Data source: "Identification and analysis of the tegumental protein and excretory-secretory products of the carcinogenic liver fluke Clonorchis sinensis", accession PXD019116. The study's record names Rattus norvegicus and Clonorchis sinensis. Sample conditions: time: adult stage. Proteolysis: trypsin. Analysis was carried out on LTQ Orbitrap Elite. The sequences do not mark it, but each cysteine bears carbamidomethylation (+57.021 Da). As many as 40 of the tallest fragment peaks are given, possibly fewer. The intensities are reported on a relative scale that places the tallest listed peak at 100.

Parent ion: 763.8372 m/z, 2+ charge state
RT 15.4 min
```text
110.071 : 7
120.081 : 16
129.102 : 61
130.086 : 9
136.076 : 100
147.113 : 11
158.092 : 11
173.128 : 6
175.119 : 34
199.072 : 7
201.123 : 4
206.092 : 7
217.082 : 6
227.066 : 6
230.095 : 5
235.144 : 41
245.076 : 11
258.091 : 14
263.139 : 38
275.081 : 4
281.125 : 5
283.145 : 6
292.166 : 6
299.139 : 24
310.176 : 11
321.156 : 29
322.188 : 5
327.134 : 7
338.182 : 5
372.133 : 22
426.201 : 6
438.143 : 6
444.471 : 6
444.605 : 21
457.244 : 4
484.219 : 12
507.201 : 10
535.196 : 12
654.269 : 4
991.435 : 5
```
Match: EDYKPCNYFYK (probable, 90%)
Precursor mass error: +3.3 ppm
Explained intensity: 47%
Bonds covered: 5 of 10
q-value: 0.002
From protein: Cytochrome c oxidase subunit 6B (CSKR_105146, A0A3R7CUP2)
Precursor neutral mass: 1525.660 Da
Stretches of unproven order: E1-D2, Y3-K4, P5-Y8
Matched peaks:
```text
110.071 : 7 = unknown
120.081 : 16 = immonium F
129.102 : 61 = y1-H2O
130.086 : 9 = y1-NH3
136.076 : 100 = immonium Y
147.113 : 11 = y1
158.092 : 11 = unknown
173.128 : 6 = unknown
175.119 : 34 = unknown
199.072 : 7 = unknown
201.123 : 4 = unknown
206.092 : 7 = unknown
217.082 : 6 = a2
227.066 : 6 = b2-H2O
230.095 : 5 = unknown
235.144 : 41 = unknown
245.076 : 11 = b2
258.091 : 14 = unknown
263.139 : 38 = unknown
275.081 : 4 = unknown
281.125 : 5 = unknown
283.145 : 6 = unknown
292.166 : 6 = y2-H2O
299.139 : 24 = unknown
310.176 : 11 = y2
321.156 : 29 = unknown
322.188 : 5 = unknown
327.134 : 7 = unknown
338.182 : 5 = unknown
372.133 : 22 = internal PCN
426.201 : 6 = unknown
438.143 : 6 = internal CNY
444.471 : 6 = unknown
444.605 : 21 = unknown
457.244 : 4 = y3
484.219 : 12 = unknown
507.201 : 10 = unknown
535.196 : 12 = internal PCNY
654.269 : 4 = unknown
991.435 : 5 = y7
```